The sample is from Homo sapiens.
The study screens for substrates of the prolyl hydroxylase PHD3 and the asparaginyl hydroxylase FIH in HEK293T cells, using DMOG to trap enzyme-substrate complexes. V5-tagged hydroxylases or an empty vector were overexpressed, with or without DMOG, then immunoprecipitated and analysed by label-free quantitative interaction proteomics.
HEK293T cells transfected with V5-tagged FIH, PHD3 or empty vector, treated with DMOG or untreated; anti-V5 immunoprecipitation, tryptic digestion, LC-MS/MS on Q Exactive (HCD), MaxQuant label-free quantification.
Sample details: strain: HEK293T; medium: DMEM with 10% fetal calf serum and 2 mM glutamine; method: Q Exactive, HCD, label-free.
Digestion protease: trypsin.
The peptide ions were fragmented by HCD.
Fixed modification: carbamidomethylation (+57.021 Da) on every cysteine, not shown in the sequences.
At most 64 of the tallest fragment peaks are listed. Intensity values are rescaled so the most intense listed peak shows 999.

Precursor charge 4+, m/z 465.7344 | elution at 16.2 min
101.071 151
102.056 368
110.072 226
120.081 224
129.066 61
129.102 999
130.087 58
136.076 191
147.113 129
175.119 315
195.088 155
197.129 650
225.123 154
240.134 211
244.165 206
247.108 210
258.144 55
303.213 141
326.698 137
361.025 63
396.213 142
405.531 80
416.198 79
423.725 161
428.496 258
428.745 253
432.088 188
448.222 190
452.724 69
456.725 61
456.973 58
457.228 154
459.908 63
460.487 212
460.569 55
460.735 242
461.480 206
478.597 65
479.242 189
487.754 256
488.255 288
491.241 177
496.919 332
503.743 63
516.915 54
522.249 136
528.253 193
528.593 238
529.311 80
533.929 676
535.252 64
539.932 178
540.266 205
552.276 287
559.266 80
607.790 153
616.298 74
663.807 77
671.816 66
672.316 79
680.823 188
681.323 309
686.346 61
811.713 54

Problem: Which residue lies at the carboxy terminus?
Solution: Arginine (R)

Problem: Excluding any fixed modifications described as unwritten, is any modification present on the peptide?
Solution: No, there is none to report.

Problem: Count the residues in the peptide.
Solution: The peptide has 14 residues.

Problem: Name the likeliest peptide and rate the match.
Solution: {"ELEKEQEQEREKER": "almost certain, 99%"}

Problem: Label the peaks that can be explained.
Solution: y1 (175.119); y6 2+ (423.725); y7 2+ (487.754); y8 2+ (552.276); y10 2+ (680.823); y11 3+ (496.919); y12 3+ (539.932); y7-NH3 2+ (479.242); y9-NH3 2+ (607.790); y10-H2O 2+ (671.816); y10-NH3 2+ (672.316); b2-H2O (225.123); a1 (102.056); parent-NH3 4+ (461.480); Imm-Q (101.071); y7 2+ isotope (488.255); y12 3+ isotope (540.266); y10 2+ isotope (681.323)

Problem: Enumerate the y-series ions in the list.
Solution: y1, y6, y7, y8, y10, y11 and y12.

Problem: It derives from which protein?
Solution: Protein PRRC2C (PRRC2C, Q9Y520), residues 518 to 531.

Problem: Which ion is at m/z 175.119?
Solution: m/z 175.119 is identified as y1, representing the last residue (R), charge 1+.

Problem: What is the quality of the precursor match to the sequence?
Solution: Since the calculated m/z is 465.7328, the error works out to +3.4 ppm.